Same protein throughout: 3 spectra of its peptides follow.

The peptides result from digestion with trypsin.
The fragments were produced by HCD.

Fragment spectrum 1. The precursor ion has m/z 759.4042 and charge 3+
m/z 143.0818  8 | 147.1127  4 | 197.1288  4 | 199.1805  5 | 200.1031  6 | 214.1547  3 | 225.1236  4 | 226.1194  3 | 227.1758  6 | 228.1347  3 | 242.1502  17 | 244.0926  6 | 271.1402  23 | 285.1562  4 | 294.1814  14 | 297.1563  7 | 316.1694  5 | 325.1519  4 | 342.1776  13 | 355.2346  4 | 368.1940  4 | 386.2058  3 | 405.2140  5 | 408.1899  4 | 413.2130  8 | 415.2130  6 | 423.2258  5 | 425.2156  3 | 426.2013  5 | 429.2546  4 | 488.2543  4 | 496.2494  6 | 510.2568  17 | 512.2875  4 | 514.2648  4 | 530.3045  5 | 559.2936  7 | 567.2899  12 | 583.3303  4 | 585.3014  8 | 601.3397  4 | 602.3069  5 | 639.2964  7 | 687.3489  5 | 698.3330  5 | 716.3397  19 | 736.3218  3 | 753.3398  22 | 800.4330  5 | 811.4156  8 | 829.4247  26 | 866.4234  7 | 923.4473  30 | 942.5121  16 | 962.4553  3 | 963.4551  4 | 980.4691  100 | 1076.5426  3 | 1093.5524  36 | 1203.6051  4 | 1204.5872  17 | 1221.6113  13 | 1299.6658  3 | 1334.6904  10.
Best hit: AAQAATAMLLLQLGGLNESEFK
Posterior probability: 0.99
Runners-up: none
Interpreted peaks:
980.4691: y9
1093.5524: y10
923.4473: y8
829.4247: b9
271.1402: b3
753.3398: y6
716.3397: b8
1204.5872: y11-NH3
510.2568: y4
242.1502: int LQ
942.5121: b10
294.1814: y2
342.1776: b4
1221.6113: y11
567.2899: b7-H2O
1334.6904: y12
585.3014: b7
811.4156: b9-H2O
413.2130: b5
143.0818: b2
866.4234: y7
639.2964: y5
496.2494: b6-H2O
244.0926: int NE
200.1031: int AQ
227.1758: int LL
405.2140: y3-H2O
316.1694: int AML
698.3330: b8-H2O
602.3069: y11-H2O++
199.1805: int LL-CO
423.2258: y3
514.2648: b6
355.2346: int LLQ
147.1127: y1
325.1519: b4-NH3
285.1562: int GLN
1203.6051: y11-H2O
429.2546: int AMLL
736.3218: y6-NH3
962.4553: y9-H2O
214.1547: int LQ-CO
228.1347: int LN

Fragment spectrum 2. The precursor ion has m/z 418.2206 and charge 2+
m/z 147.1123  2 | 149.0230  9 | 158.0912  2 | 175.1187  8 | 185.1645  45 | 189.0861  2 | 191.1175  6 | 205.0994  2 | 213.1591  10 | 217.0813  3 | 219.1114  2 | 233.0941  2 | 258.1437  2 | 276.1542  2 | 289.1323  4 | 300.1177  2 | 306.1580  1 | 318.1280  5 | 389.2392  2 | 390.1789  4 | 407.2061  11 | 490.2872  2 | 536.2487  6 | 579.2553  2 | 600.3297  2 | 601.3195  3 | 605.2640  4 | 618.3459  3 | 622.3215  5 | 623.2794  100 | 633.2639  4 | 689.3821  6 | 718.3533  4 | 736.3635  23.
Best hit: VLSETMR
Posterior probability: 0.99
Runners-up: none
Interpreted peaks:
623.2794: y5
185.1645: a2
736.3635: y6
407.2061: y3
213.1591: b2
175.1187: y1
536.2487: y4
318.1280: int SET
718.3533: y6-H2O
289.1323: y2-NH3
390.1789: y3-NH3
605.2640: y5-H2O
217.0813: int SE
158.0912: y1-NH3
233.0941: int TM
300.1177: int SET-H2O
189.0861: int SE-CO
205.0994: int TM-CO
306.1580: y2
Looks chimeric with: FAQTLEK, 2+, precursor 418.73. Ions: y1 147.1123, b2 219.1114, y2 276.1542, y3 389.2392, y4 490.2872, y5 618.3459, y6 689.3821

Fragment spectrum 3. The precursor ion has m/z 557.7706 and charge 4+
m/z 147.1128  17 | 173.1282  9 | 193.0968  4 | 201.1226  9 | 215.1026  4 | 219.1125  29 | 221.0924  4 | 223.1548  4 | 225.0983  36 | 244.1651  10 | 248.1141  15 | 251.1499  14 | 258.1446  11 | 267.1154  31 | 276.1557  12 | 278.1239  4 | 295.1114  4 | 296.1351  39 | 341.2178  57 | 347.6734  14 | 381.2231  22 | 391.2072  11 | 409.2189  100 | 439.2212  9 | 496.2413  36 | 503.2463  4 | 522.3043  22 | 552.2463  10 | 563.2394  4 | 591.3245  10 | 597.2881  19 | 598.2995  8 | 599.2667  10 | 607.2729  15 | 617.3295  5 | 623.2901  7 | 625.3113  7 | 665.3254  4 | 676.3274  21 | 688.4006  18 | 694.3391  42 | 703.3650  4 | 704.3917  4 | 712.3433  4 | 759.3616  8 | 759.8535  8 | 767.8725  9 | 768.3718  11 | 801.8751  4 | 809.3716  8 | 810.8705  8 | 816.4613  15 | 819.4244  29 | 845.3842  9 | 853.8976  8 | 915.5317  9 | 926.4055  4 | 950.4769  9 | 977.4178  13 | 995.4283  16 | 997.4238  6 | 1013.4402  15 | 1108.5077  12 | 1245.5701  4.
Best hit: HSAIISTC[+57.0215]LHLGEDPTGYEK
Posterior probability: 0.99
Runners-up: none
Interpreted peaks:
409.2189: b4
694.3391: y6
296.1351: b3
496.2413: y4
225.0983: b2
381.2231: a4
522.3043: b5
676.3274: y6-H2O
597.2881: y5
147.1128: y1
995.4283: y9
251.1499: int LH
347.6734: y6++
977.4178: y9-H2O
1108.5077: y10
276.1557: y2
258.1446: y2-H2O
391.2072: b4-H2O
768.3718: b14++ iso1
591.3245: b6-H2O
767.8725: b14++
201.1226: int IS
173.1282: int IS-CO
439.2212: y3
845.3842: y15-NH3++
853.8976: y15++
759.8535: y13++
809.3716: y7
623.2901: y11++
617.3295: b11++
223.1548: int LH-CO
193.0968: int GY-CO
278.1239: b3-H2O
1245.5701: y11
221.0924: int GY

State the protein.
Asparaginase (B9G79_06840, A0A1Z3N788, Bdellovibrio bacteriovorus).

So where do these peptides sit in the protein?
HSAIISTCLHLGEDPTGYEK (140-159), VLSETMR (171-177), AAQAATAMLLLQLGGLNESEFK (286-307).

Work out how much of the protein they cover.
49 of 334 amino acid residues (15%).